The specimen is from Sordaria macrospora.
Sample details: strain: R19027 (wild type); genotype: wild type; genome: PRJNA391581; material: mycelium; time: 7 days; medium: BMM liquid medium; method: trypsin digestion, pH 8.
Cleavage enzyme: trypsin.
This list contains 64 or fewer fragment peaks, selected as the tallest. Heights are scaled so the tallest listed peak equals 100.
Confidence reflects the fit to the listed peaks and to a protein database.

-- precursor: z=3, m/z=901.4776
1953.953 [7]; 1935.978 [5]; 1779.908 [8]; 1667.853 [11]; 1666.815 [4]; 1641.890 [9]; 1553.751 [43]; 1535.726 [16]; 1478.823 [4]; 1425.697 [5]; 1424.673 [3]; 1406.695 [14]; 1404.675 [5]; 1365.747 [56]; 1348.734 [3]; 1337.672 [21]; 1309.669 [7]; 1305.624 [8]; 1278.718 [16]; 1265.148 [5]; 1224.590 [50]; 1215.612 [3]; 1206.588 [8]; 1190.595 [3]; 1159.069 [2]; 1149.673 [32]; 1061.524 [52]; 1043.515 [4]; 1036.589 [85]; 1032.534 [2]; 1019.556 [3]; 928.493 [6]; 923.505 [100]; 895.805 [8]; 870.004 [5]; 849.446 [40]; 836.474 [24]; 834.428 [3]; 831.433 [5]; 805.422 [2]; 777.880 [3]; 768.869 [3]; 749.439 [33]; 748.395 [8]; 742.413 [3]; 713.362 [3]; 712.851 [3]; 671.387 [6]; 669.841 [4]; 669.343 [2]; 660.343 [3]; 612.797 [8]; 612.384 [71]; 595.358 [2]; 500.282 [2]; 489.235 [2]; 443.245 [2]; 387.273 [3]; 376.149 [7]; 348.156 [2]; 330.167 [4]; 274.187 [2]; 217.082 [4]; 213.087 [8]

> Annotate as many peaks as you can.
- 274.187: y2
- 387.273: y3
- 612.384: y5
- 749.439: y6
- 836.474: y7
- 923.505: y8
- 1036.589: y9
- 1149.673: y10
- 1278.718: y11
- 1365.747: y12
- 1478.823: y13
- 1641.890: y14
- 500.282: b4
- 748.395: b6
- 849.446: b7
- 1061.524: b9
- 1224.590: b10
- 612.797: b10^2
- 1337.672: b11
- 669.343: b11^2
- 712.851: b12^2
- 1553.751: b13
- 1666.815: b14
- 1779.908: b15
- 595.358: y5-17
- 1019.556: y9-17
- 1348.734: y12-17
- 831.433: b7-18
- 928.493: b8-18
- 1043.515: b9-18
- 1206.588: b10-18
- 660.343: b11-18^2
- 1406.695: b12-18
- 1535.726: b13-18
- 768.869: b13-17^2
- 1935.978: b17-18
- 1309.669: a11
- 895.805: parent-17^3
- 213.087: internal PD
- 217.082: internal SE
- 330.167: internal ISE
- 376.149: internal PDY
- 489.235: internal PDYI

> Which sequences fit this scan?
LRTETFTPDYISEIISSHPQLVR - near certain, 99%

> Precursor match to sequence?
The m/z should be 901.4765 in theory, so the error is +1.3 ppm.

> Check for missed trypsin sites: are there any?
The missed-cleavage count is 1, with no cut after R2.

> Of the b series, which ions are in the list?
b4, b6, b7, b9, b10, b11, b12, b13, b14 and b15.